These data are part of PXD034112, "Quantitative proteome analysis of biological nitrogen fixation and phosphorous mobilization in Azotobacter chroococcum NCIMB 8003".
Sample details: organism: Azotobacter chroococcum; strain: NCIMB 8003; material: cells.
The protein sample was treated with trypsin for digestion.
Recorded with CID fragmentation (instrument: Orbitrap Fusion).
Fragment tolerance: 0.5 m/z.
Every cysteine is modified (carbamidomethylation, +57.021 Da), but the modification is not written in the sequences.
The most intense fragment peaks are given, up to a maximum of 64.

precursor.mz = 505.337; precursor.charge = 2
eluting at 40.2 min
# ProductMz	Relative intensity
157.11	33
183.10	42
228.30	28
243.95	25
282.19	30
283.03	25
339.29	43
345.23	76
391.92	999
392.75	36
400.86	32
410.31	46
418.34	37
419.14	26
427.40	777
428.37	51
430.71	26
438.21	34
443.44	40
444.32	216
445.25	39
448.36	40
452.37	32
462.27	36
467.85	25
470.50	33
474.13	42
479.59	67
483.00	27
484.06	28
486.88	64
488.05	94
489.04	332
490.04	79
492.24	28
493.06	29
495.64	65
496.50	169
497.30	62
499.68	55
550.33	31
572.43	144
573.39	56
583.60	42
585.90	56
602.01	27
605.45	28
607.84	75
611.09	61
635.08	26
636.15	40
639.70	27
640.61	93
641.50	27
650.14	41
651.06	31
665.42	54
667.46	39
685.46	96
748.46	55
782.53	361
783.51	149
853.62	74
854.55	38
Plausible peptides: {"GVAPLKVLGR": "99%"}
Formula: C46H84N14O11; Measured neutral mass: 1008.659 Da; Residues whose order the peaks leave open: G1-V2, L8-R10
Peak assignments: y3 (345.23); y7 2+ (391.92); y8 2+ (427.40); b5 (438.21); y4 (444.32); y4 isotope (445.25); parent-H2O 2+ (496.50); y5 (572.43); y5 isotope (573.39); b7 (665.42); y6 (685.46); y7 (782.53); y7 isotope (783.51); y8 (853.62); y8 isotope (854.55)